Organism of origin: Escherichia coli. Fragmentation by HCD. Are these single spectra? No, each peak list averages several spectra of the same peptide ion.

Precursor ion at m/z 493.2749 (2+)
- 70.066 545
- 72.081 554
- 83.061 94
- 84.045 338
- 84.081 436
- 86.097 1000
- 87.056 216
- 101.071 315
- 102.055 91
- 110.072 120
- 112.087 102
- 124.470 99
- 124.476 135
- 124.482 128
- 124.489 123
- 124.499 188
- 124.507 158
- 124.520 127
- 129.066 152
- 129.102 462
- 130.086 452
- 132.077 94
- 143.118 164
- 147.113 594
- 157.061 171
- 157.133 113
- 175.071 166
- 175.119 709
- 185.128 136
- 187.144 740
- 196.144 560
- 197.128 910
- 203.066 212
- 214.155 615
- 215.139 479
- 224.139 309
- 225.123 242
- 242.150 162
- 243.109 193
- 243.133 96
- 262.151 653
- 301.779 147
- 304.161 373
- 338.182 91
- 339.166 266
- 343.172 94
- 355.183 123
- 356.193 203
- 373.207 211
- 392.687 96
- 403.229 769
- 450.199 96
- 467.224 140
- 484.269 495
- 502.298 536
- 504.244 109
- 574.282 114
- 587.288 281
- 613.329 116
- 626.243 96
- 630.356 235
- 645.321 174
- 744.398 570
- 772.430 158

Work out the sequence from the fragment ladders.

Precursor (2+) at m/z 493.2749: neutral mass 984.535 Da.

Series: y; read from: C-terminus; start: water plus a proton (19.018):
y1 175.119: +156.101 = R
y2 304.161: +129.042 = E
y3 403.229: +99.068 = V
y4 502.298: +99.069 = V
y5 630.356: +128.058 = Q
y6 744.398: +114.042 = N
Last y ion to MH+: 241.14 = a gap, perhaps L/I + Q

For the b series, read from the N-terminus and start from a proton (1.007):
b2 242.150: +241.143 = a gap, perhaps L/I + Q
b3 356.193: +114.043 = N

Result: {241.143}NQVVER, incomplete where a mass is shown.

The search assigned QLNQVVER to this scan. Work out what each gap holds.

241.143 = QL (calculated 241.143)
Peptide mass: 984.535 Da (calculated).

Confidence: almost certain
Assignments: immonium V = 72.081 | immonium E-H2O = 84.045 | immonium L/I = 86.097 | immonium N = 87.056 | a1 = 101.071 | immonium E = 102.055 | immonium R-NH3 = 112.087 | y1 = 175.119 | a2 = 214.155 | b2-H2O = 224.139 | b2-NH3 = 225.123 | b2 = 242.150 | int. NQ = 243.109 | y2 = 304.161 | b3-H2O = 338.182 | b3-NH3 = 339.166 | b3 = 356.193 | y3 = 403.229 | b4-NH3 = 467.224 | y4 = 502.298 | y5-NH3 = 613.329 | y5 = 630.356 | y6 = 744.398